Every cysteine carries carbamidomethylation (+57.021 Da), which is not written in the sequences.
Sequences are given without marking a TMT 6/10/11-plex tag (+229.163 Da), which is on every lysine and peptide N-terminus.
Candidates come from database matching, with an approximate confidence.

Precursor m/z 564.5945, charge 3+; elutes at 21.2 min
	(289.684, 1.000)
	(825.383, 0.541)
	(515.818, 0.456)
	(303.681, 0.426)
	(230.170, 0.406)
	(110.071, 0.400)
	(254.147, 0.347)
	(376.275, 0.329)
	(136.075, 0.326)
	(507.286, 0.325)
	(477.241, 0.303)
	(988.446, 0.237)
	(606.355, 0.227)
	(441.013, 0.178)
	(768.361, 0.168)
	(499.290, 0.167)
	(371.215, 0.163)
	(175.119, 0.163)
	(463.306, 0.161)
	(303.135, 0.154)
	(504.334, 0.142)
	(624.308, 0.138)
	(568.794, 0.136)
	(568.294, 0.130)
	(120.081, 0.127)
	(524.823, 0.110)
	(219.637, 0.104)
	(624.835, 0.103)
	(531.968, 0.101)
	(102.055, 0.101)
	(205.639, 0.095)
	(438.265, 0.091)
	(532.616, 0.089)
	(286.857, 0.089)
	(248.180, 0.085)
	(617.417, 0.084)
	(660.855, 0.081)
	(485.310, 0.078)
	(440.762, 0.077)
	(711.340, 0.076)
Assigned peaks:
| m/z | ion |
|---|---|
| 110.071 | Imm-H |
| 120.081 | Imm-F |
| 136.075 | Imm-Y |
| 175.119 | y1 |
| 219.637 | b2^2 |
| 230.170 | whole tag |
| 254.147 | b3-H3PO4^2 |
| 303.135 | b3^2 |
| 303.681 | b4-H3PO4^2 |
| 438.265 | b2 |
| 477.241 | y5 |
| 507.286 | b3-H3PO4 |
| 606.355 | b4-H3PO4 |
| 624.308 | y6 |
| 711.340 | y7 |
| 768.361 | y8 |
| 825.383 | y9 |
| 988.446 | y10 |
Candidates, best first:
#1 AHS(+79.97)VYGGSFGGSTR | 0.99
Modifications: phosphorylation on S3; Elemental formula: C67[13C]4H108N20[15N]O25P; Monoisotopic mass: 1690.7667 Da; Backbone bonds with an ion: 9 of 13; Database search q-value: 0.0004; Source protein: Keratin 94 (krt94, Q05AL9); Taxon: Danio rerio; Residues the ladder does not order: A1-H2, G10-T13

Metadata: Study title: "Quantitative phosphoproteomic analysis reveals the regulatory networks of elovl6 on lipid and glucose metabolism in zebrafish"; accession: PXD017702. In terms of species, the sample is from Danio rerio. Sample details: material: liver; extract: IMAC phosphopeptide enrichment; tmt mix: wild type and elovl6 knockout livers. Protease used: trypsin. Fragment spectra were generated by HCD and measured on Q Exactive Plus.